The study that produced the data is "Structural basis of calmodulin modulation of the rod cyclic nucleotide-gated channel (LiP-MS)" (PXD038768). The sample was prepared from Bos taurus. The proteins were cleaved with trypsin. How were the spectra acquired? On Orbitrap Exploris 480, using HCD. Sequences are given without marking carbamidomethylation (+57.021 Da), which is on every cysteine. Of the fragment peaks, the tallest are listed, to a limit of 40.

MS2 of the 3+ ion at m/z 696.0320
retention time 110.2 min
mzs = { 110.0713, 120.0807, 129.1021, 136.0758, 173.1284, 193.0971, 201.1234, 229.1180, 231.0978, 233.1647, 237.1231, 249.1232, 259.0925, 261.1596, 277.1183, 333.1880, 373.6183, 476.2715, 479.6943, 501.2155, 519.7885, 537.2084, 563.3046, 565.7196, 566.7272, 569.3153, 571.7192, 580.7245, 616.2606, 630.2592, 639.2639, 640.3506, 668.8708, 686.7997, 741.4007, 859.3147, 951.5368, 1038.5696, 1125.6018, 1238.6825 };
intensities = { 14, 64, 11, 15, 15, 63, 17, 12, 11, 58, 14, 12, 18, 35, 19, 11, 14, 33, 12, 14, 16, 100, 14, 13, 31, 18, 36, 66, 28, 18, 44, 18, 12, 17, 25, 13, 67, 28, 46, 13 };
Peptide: LFETVEELSSPLTAHVTGR [high, 99%]
Modifications: none
Formula: C92H148N24O31
Calculated mass: 2085.0742 Da
Precursor error: -0.0 ppm
Matched intensity: 52%
Bond coverage: 9 of 18
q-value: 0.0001
Species: Bos taurus
Measured neutral mass: 2085.074 Da
Peak identities: 333.1880 [y(3)], 569.3153 [y(5)], 640.3506 [y(6)], 741.4007 [y(7)], 951.5368 [y(9)], 476.2715 [y(9)²⁺], 1038.5696 [y(10)], 519.7885 [y(10)²⁺], 1125.6018 [y(11)], 563.3046 [y(11)²⁺], 1238.6825 [y(12)], 261.1596 [b(2)], 233.1647 [a(2)], 173.1284 [int(TV-CO)], 201.1234 [int(TV)], 229.1180 [int(VE)], 231.0978 [int(ET)], 249.1232 [int(FE-CO)], 259.0925 [int(EE)], 277.1183 [int(FE)], 110.0713 [H immonium], 120.0807 [F immonium]